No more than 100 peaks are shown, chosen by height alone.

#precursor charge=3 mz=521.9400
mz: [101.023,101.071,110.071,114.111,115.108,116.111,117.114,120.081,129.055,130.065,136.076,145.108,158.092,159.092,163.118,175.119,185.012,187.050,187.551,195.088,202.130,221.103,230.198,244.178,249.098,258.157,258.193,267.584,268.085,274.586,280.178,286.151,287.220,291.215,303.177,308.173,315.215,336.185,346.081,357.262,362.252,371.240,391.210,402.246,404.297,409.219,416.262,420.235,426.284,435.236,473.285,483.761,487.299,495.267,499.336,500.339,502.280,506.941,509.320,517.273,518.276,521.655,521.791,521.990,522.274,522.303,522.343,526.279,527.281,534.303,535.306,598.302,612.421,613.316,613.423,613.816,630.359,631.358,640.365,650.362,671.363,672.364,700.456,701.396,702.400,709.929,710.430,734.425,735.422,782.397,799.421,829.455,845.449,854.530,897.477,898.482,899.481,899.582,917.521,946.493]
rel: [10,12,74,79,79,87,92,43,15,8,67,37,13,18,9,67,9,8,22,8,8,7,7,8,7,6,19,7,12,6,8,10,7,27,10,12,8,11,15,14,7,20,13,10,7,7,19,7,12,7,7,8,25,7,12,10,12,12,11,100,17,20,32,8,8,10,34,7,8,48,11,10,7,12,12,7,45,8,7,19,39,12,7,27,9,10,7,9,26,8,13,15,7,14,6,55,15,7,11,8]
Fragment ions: 175.119 -> y1 +R, 435.236 -> y3 +LM[Oxidation], 598.302 -> y4 +Y, 202.130 -> b1 +[iTRAQ4plex]-G, 315.215 -> b2 +I, 402.246 -> b3 +S, 517.273 -> b4 +D, 630.359 -> b5 +L, 701.396 -> b6 +A, 829.455 -> b7 +Q, 483.761 -> b8++ +H, 158.092 -> y1-NH3, 258.157 -> y2-CH4SO, 371.240 -> y3-CH4SO, 534.303 -> y4-CH4SO, 671.363 -> y5-CH4SO, 799.421 -> y6-CH4SO, 613.316 -> b10-NH3++, 287.220 -> a2, 101.071 -> Imm-Q, 110.071 -> Imm-H, 136.076 -> Imm-Y, 145.108 -> tag ion, 114.111 -> reporter, 115.108 -> reporter, 116.111 -> reporter, 117.114 -> reporter, 518.276 -> b4 13C, 535.306 -> y4-CH4SO 13C, 613.816 -> b10-NH3++ 13C, 631.358 -> b5 13C, 672.364 -> y5-CH4SO 13C, 702.400 -> b6 13C
Proposed sequence: [iTRAQ4plex]-GISDLAQHYLM[Oxidation]R (0.99)
PTMs: an iTRAQ 4-plex tag on the N-terminus and oxidation on M11
Chemical formula: C65[13C]3H110N19[15N]O20S
Precursor error: -1.0 ppm
Matched intensity: 55%
Bonds covered: 10 of 11
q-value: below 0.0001
Residues the ladder does not order: L10-M11

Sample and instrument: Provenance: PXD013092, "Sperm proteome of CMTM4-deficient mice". The sample analysed here came from Mus musculus. Experimental condition: material: sperm; itraq mix: Cmtm4 knockout and wild type. Proteins were digested with trypsin. Spectra from Q Exactive.